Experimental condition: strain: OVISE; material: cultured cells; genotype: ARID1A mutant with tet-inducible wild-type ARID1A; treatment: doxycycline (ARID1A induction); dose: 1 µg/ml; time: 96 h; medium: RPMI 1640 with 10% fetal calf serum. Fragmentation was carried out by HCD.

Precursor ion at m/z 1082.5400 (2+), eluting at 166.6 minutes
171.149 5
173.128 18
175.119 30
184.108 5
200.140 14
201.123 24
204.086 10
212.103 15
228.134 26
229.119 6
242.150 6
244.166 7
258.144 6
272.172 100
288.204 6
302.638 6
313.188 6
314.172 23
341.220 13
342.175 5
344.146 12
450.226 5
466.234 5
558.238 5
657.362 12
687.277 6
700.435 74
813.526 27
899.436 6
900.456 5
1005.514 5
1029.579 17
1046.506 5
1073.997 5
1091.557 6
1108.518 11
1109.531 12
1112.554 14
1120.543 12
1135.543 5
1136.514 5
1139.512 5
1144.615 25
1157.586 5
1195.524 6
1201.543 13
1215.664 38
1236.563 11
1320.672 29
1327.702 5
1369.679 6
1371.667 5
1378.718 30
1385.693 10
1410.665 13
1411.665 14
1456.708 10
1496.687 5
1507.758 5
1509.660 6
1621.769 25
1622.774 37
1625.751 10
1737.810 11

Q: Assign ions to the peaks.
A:
y1 +R: 175.119
y2 +I: 288.204
y6: 700.435
y7 +I: 813.526
y9 +TD: 1029.579
y10 +D: 1144.615
y11 +A: 1215.664
y12 +Y: 1378.718
y13 +E: 1507.758
y14 +D: 1622.774
y15 +D: 1737.810
b3 +VVD: 314.172
a2: 171.149
int DLD: 344.146

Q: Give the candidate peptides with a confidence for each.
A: VVDLDDEYADTDIPTTLIR, near certain, 99%

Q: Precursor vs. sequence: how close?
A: Using the theoretical m/z of 1082.5364, one obtains an error of +3.3 ppm.